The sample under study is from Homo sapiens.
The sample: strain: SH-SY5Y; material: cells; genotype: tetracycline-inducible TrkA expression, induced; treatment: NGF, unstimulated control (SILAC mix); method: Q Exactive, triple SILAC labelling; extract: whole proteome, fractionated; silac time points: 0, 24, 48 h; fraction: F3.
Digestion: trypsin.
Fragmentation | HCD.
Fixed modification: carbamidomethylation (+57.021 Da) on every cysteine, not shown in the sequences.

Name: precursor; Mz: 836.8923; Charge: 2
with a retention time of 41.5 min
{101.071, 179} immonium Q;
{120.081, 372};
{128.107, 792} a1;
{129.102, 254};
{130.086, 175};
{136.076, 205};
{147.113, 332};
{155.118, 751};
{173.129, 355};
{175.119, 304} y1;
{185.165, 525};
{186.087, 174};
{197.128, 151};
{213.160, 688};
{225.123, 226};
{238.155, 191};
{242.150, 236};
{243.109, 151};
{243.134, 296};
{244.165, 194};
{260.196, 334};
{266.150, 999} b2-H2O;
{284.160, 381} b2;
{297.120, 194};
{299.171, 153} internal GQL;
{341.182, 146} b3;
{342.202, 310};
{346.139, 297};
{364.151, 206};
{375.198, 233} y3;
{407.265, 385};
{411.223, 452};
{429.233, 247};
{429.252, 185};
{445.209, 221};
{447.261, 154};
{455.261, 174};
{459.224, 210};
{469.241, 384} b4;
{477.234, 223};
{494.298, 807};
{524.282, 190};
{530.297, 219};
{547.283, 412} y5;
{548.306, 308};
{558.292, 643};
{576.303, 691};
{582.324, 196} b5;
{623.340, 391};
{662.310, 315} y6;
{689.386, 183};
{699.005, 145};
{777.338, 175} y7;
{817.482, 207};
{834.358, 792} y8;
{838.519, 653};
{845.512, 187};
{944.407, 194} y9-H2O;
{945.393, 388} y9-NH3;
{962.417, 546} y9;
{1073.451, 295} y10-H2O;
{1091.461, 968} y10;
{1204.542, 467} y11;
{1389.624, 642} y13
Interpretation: [Acetyl]-LQGQLEQGDDTAAER
Reliability: very high, 99%
Modifications: acetylation on the N-terminus | Calculated mass: 1671.7700 Da | Error: +0.0 ppm | Cleavages seen: 11 of 14 | Species: Homo sapiens | Measured neutral mass: 1671.770 Da